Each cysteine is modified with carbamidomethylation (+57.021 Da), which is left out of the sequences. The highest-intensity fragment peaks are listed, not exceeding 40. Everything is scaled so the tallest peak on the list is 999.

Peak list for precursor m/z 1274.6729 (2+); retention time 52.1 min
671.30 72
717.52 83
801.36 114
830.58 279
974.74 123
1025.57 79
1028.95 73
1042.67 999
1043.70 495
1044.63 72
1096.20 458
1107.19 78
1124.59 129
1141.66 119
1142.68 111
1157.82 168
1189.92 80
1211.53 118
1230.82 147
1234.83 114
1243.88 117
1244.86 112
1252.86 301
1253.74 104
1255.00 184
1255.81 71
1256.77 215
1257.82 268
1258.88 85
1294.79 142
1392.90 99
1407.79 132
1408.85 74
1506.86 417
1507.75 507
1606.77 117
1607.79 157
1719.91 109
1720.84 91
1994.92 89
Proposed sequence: LGMHVQYLAQLHDPDISLTIQR
How sure: 0.90
PTMs: none
Chemical formula: C113H182N32O33S
Mass error: +1.8 ppm
Explained intensity: 47%
Bonds covered: 8 of 21
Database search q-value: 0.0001
Source protein: Uncharacterized protein (Tb08.28L1.320, Q57YY3)
Location: 573-594
Precursor neutral mass: 2547.331 Da
Assignments: 1042.67 y9, 1043.70 y9 13C, 1506.86 b13, 830.58 y7, 1157.82 y10, 1294.79 y11, 1407.79 y12, 1124.59 b10-17, 1141.66 b10, 1719.91 y15, 1720.84 y15 13C, 717.52 y6, 1189.92 y20^2, 1025.57 y9-17, 1408.85 y12 13C

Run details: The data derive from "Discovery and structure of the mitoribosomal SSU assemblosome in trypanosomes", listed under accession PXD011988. Sample from Trypanosoma brucei brucei TREU927. Conditions of this sample: strain: TREU927; material: affinity-purified mitoribosomal small subunit assembly intermediate. Enzymatic digestion was performed using trypsin. The mass spectrometer was LTQ Orbitrap Elite. The fragment scans are low resolution (about ±0.5 m/z).